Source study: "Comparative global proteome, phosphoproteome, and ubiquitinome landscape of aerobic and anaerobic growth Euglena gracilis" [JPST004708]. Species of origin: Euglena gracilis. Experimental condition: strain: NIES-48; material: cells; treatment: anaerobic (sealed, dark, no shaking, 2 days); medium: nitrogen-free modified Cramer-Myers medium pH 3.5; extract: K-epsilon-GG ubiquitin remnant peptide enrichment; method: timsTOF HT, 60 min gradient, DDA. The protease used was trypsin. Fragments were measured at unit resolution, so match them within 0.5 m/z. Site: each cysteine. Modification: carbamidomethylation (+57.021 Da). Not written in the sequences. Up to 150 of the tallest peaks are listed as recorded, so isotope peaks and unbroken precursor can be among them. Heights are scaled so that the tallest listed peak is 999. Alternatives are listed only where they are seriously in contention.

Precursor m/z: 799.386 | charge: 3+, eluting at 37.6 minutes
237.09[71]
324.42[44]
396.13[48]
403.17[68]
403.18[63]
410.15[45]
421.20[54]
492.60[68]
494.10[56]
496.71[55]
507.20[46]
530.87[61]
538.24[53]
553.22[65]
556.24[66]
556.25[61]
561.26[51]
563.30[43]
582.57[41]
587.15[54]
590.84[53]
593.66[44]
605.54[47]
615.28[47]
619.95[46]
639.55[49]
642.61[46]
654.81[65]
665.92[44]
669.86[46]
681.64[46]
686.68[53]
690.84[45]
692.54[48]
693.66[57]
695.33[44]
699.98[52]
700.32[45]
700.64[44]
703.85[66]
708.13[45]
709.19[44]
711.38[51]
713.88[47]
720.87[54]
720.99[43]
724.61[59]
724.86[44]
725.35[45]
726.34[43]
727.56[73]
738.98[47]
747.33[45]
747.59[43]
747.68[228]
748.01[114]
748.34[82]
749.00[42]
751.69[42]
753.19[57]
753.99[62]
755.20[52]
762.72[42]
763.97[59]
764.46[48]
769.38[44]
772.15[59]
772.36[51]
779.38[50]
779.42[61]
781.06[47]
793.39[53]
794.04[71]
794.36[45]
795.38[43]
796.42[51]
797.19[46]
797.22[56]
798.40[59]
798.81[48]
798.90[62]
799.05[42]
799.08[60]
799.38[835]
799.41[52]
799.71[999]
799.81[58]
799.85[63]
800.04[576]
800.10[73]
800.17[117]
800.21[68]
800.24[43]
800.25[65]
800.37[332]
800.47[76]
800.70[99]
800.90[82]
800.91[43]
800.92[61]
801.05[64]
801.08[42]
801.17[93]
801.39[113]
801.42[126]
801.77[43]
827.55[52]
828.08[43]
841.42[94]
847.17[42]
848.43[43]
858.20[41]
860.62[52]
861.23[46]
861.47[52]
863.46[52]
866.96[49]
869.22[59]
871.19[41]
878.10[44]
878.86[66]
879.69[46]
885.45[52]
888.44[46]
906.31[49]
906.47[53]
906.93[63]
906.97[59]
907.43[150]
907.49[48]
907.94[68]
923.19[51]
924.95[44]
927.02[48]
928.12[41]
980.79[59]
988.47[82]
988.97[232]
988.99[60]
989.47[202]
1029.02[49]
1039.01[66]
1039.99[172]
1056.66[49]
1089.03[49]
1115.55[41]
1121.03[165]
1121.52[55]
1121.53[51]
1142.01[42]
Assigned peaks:
  1121.52 y9
  703.85 y11²⁺ +VW
  841.42 y13²⁺ +QF
  907.43 y14²⁺ +M
  1039.01 y16²⁺ +TY
  1121.03 y17²⁺ +Y
  747.68 y17³⁺
  988.47 y15²⁺ or b16²⁺
ID: GVYTYMQFVWNKKQSDVM(ox)R
Certainty: very likely, 90%
Mods: oxidation on M18 | Formula: C108H162N28O30S2 | Matched intensity: 8% | Cleavages seen: 6 of 18 | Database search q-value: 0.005 | Protein: Ribosomal protein L15 (A0A7L5NT13) | Protein positions: 2-20 | Neutral mass: 2395.136 Da | Stretches of unproven order: G1-V2, T4-Y5, Q7-F8, V9-W10, N11-R19